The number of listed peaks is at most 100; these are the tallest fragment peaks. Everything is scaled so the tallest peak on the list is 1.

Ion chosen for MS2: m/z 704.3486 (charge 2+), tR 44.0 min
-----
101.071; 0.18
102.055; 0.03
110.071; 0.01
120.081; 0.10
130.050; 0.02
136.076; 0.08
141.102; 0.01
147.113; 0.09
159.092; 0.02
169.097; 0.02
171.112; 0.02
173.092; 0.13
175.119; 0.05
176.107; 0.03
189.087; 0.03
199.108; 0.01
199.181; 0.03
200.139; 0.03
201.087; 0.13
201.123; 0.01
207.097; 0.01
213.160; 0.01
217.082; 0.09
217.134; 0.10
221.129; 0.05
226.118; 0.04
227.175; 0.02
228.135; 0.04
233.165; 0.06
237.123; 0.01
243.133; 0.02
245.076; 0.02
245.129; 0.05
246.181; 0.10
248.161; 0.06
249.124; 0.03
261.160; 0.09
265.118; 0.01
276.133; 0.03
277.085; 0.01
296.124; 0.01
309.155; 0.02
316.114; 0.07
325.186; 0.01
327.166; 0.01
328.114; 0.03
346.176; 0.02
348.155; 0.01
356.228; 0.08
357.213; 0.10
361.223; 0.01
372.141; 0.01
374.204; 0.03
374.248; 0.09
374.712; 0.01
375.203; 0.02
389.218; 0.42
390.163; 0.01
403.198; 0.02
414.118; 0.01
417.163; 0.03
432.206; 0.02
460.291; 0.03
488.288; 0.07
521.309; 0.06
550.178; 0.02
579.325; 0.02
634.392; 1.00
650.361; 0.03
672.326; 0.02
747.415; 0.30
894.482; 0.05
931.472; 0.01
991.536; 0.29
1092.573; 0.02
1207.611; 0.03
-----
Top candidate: AEDTPFPAGTFVR
Reliability: 99%
PTMs: none
Calculated mass: 1406.6830 Da
Precursor error: -0.3 ppm
Matched intensity: 27%
Bond coverage: 8 of 12
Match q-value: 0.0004
Residues whose order the peaks leave open: A1-E2, G9-V12
Fragment matches: imm. E 102.055; imm. F 120.081; a2 173.092; y1 175.119; b2 201.087; internal-PAG 226.118; b3 316.114; internal-PAGT 327.166; internal-TPF 346.176; b4 417.163; y5 579.325; y6 650.361; y7 747.415; y8 894.482; y9 991.536; y11 1207.611

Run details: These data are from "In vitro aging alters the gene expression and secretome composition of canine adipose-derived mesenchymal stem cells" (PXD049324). Organism of origin: Canis lupus familiaris. Recorded for this sample: strain: adipose-derived mesenchymal stem cells; material: secretome (conditioned culture medium); health: healthy donor; medium: serum-free DMEM low glucose, 48 h; extract: TCA/deoxycholate protein precipitation, trypsin digest. Protease: trypsin. The mass spectrometer used for acquisition was Q Exactive Plus.